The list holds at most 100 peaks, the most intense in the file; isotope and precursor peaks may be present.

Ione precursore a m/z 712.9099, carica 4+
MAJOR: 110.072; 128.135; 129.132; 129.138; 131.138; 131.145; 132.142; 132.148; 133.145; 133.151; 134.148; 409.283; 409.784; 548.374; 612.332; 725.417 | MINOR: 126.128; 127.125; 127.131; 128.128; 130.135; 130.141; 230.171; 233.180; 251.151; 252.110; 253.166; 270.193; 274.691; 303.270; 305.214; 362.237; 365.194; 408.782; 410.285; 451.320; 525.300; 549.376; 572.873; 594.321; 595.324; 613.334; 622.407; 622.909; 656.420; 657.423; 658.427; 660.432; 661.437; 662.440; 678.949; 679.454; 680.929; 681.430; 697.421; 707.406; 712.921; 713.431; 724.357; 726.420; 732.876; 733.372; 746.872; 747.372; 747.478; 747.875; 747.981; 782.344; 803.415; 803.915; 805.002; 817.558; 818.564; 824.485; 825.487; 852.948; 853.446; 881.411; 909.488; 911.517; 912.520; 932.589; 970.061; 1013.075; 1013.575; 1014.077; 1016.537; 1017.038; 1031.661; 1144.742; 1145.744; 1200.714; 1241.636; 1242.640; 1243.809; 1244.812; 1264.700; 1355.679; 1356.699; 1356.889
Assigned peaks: {"409.283": "y4 2+", "725.417": "b4", "612.332": "b3", "133.151": "tag reporter", "134.148": "tag reporter", "133.145": "tag reporter", "132.148": "tag reporter", "132.142": "tag reporter", "409.784": "y4 2+ isotope", "131.145": "tag reporter", "110.072": "immonium H", "128.135": "tag reporter", "548.374": "y2", "129.132": "tag reporter", "129.138": "tag reporter", "131.138": "tag reporter", "824.485": "b5", "126.128": "tag reporter", "127.131": "tag reporter", "128.128": "tag reporter", "127.125": "tag reporter", "622.407": "y8 2+", "817.558": "y4", "130.141": "tag reporter", "594.321": "b3-H2O", "130.135": "tag reporter", "726.420": "b4 isotope", "746.872": "b12 2+", "1243.809": "y8", "678.949": "y9 2+", "1355.679": "b11", "622.909": "y8 2+ isotope", "747.372": "b12 2+ isotope", "1144.742": "y7", "803.415": "b13 2+", "451.320": "y1", "697.421": "a4", "679.454": "y9 2+ isotope", "1013.075": "y16 2+", "1013.575": "y16 2+ isotope", "525.300": "b2", "825.487": "b5 isotope", "613.334": "b3 isotope", "911.517": "b6", "707.406": "b4-H2O", "1241.636": "b10", "572.873": "y7 2+", "852.948": "b14 2+", "549.376": "y2 isotope", "803.915": "b13 2+ isotope", "305.214": "whole tag", "818.564": "y4 isotope", "1244.812": "y8 isotope", "853.446": "b14 2+ isotope", "1356.889": "y9", "252.110": "int. NH", "1014.077": "y16 2+ 2nd isotope", "1031.661": "y6", "912.520": "b6 isotope", "362.237": "b1", "1017.038": "b17 2+ isotope", "410.285": "y4 2+ 2nd isotope", "932.589": "y5", "274.691": "y2 2+", "747.981": "y10 2+ isotope", "747.478": "y10 2+", "1016.537": "b17 2+", "1145.744": "y7 isotope", "270.193": "int. LR", "909.488": "b15 2+", "365.194": "int. NHL", "747.875": "b12 2+ 2nd isotope", "1242.640": "b10 isotope", "251.151": "int. HL", "595.324": "b3-H2O isotope"}
Top hit: (tmtpro)-GYSLVSGGTDNHLVLVDLRPK(tmtpro) (99%)
Molecular formula: C115[13C]14H212N30[15N]4O37
Calculated mass: 2847.6104 Da
Precursor mass error: +0.0 ppm
Intensity explained: 88%
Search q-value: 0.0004
Protein match: Serine hydroxymethyltransferase, mitochondrial (SHMT2, P34897)
Taxon: Homo sapiens
Precursor neutral mass: 2847.610 Da
Stretches of unproven order: G7-D10, L18-R19

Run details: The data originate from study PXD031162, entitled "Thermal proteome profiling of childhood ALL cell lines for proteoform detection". Biological source: Homo sapiens. Thermal proteome profiling of 20 childhood B cell precursor acute lymphoblastic leukemia cell lines was used to detect functional proteoform groups from peptide melting curves and to link proteoform thermal stability to drug sensitivity. Each TMTpro 16-plex set combines eight heating temperatures (41–63 °C) of two cell lines and was deeply fractionated by HiRIEF before LC-MS/MS. Conditions of this sample: material: cells; health: childhood B cell precursor acute lymphoblastic leukemia; extract: soluble protein after heat treatment; fraction: 55. The digesting enzyme was trypsin. The peptide ions were fragmented by HCD; the mass spectrometer was Q Exactive HF.